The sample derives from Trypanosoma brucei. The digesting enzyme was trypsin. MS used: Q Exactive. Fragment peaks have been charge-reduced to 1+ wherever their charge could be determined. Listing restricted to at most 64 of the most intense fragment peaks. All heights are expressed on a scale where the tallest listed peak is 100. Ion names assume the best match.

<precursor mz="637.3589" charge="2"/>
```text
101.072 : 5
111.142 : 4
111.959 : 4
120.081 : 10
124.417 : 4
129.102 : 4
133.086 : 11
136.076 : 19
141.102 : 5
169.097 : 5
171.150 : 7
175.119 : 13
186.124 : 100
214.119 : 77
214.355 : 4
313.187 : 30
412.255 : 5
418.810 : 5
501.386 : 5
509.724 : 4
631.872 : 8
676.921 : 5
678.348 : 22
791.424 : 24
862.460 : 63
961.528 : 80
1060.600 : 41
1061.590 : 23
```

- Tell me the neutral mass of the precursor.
  M = (m/z − 1.00728) × 2 = 1272.703 Da.

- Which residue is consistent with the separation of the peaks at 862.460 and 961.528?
  They sit 99.068 apart, and that matches valine (V) (residue mass 99.068).

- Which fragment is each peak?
  y(1) +R 175.12
y(5) 678.35
y(6) +L 791.42
y(7) +A 862.46
y(8) +V 961.53
y(9) +V 1060.60
b(2) +NV 214.12
b(3) +V 313.19
b(4) +V 412.26
a(2) 186.12
immonium Q 101.07

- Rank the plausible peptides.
  #1 NVVVALMQMIR | 0.99

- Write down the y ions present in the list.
  y1, y5, y6, y7, y8 and y9.

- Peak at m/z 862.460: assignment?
  What appears at m/z 862.460 is y(7), namely the last 7 residues (ALMQMIR), charge 1+.